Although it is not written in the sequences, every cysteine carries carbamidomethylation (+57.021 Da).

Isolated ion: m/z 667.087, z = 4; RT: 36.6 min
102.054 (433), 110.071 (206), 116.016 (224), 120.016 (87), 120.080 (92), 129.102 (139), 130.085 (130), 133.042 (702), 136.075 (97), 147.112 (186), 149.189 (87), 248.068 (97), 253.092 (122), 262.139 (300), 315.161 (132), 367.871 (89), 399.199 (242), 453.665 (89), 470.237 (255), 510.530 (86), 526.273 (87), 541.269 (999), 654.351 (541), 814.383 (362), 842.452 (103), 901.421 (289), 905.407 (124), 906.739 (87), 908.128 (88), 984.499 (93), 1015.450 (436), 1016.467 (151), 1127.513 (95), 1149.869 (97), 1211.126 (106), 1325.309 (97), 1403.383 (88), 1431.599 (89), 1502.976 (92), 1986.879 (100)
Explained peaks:
- y1+, 147.11
- y2+, 262.14
- y3+, 399.20
- y4+, 470.24
- y5+, 541.27
- y6+, 654.35
- y7+, 814.38
- y8+, 901.42
- y9+, 1015.45
- y1-H2O+, 129.10
- y1-NH3+, 130.09
- int SC, 248.07
- int HD, 253.09
- E immonium, 102.05
- H immonium, 110.07
- F immonium, 120.08
- C(cam) immonium, 133.04
- Y immonium, 136.08
Peptide call: LRVFVYRNSLCIENSCIAAHDK
Posterior probability: 0.90
Mods: only the fixed ones
Share of listed intensity explained: 71%
Source protein: Transforming growth factor-beta-induced protein ig-h3 (TGFBI, Q15582)
Location: 463-484
Observed mass: 2664.319 Da
Order taken from the database: L1-E13

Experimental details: Sample from Homo sapiens. Enzymatic digestion was performed using trypsin. Fragmentation: HCD.